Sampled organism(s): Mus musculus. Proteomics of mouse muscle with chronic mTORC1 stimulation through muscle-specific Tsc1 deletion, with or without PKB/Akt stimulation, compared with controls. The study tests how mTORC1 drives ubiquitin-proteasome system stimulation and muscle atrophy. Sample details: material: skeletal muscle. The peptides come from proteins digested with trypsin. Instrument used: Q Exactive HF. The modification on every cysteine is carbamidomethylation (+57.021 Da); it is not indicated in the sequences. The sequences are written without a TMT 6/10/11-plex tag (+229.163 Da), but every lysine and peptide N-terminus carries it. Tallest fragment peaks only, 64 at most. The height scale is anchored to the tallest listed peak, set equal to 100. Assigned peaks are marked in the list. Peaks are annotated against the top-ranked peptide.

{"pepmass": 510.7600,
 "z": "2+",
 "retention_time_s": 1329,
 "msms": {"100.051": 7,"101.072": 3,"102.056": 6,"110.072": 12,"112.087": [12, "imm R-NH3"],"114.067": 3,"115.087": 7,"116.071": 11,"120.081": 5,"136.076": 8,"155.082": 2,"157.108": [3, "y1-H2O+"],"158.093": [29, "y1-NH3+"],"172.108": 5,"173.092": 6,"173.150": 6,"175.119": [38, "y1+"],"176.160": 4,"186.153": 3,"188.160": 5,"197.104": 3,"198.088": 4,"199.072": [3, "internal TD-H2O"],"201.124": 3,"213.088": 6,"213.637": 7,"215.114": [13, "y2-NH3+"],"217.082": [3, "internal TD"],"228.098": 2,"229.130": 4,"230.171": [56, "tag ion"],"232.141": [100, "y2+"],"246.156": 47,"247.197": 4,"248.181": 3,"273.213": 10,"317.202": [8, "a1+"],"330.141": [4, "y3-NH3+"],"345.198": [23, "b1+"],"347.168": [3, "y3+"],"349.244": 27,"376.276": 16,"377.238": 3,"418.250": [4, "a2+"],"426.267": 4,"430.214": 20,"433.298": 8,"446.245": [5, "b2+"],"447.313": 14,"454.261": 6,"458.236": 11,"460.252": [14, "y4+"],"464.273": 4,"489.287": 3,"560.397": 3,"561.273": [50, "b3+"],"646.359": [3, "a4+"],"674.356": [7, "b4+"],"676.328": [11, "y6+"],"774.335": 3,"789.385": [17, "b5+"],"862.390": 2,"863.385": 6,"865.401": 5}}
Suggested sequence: DTDLDGR
Confidence: 0.90
Precursor mass error: -3.1 ppm | Backbone bonds with an ion: 6 of 6 | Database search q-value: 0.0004 | Measured neutral mass: 1019.505 Da | Order taken from the database: none